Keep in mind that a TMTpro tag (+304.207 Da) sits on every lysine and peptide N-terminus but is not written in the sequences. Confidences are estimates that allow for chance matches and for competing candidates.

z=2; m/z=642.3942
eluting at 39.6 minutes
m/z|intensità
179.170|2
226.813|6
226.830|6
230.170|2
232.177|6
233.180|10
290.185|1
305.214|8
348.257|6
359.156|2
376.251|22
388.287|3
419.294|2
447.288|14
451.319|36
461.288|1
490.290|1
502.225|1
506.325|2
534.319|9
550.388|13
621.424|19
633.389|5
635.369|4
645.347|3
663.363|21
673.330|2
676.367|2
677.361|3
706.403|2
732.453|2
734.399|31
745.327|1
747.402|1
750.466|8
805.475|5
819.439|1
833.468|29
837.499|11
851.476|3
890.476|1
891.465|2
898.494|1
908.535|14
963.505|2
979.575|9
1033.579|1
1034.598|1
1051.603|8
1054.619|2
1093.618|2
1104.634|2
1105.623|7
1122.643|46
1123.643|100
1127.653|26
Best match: AASEAVK
Estimated probability: 0.99
Other candidates: none close
Molecular formula: C44[13C]14H100N10[15N]4O17; Cleavages seen: 6 of 6; Stretches of unproven order: none
Peak annotations:
- intact tag, 305.214
- a1, 348.257
- int. ASEA, 359.156
- b1, 376.251
- a2, 419.294
- b2, 447.288
- y1, 451.319
- a3, 506.325
- b3, 534.319
- y2, 550.388
- y3, 621.424
- prec-H2O^2, 633.389
- a4, 635.369
- b4-H2O, 645.347
- b4, 663.363
- a5, 706.403
- y4-H2O, 732.453
- b5, 734.399
- y4, 750.466
- a6, 805.475
- b6, 833.468
- y5, 837.499
- y6, 908.535

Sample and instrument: The protease used was trypsin. The instrument in this experiment was Orbitrap Fusion Lumos.